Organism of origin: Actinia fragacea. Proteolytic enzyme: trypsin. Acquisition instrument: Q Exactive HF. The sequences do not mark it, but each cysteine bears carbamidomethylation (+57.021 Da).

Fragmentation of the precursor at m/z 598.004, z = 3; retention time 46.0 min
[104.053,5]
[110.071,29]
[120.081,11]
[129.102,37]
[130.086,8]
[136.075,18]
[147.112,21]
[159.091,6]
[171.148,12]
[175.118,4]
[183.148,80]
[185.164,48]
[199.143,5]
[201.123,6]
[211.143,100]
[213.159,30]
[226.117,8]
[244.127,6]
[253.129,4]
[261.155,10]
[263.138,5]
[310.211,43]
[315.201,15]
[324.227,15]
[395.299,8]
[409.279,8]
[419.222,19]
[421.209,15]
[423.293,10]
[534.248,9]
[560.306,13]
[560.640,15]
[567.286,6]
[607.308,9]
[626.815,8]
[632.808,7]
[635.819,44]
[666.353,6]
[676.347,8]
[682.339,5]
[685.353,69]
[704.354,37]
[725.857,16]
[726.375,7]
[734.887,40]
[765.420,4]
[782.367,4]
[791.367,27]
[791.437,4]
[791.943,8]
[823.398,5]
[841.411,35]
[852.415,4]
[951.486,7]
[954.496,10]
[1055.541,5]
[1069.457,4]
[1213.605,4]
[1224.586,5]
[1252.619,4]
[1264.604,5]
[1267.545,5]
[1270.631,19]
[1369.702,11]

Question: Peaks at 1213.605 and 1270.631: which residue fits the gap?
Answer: The observed gap, 57.026, agrees with the residue mass of glycine (G), 57.021.

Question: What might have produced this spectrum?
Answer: IPLVVGGTTLHGIDGTNK
Assignment confidence: 0.99

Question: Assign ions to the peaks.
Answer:
110.071: H immonium
129.102: y1-H2O
130.086: y1-NH3
147.112: y1
171.148: VV-CO internal
183.148: a2
185.164: LV-CO internal
199.143: VV internal
211.143: b2
213.159: LV internal
244.127: y2-NH3
261.155: y2
310.211: PLV internal
324.227: b3
395.299: a4
409.279: PLVV internal
419.222: y4
421.209: y8++
423.293: b4
534.248: y5
560.306: y17+++
560.640: y17+++ isotope
607.308: y12++
626.815: y13-H2O++
635.819: y13++
676.347: y14-H2O++
685.353: y14++
704.354: y7
726.375: y15-NH3++
734.887: y15++
791.437: y16++
791.943: y16++ isotope
823.398: y8-H2O
841.411: y8
954.496: y9
1055.541: y10
1213.605: y12
1252.619: y13-H2O
1270.631: y13
1369.702: y14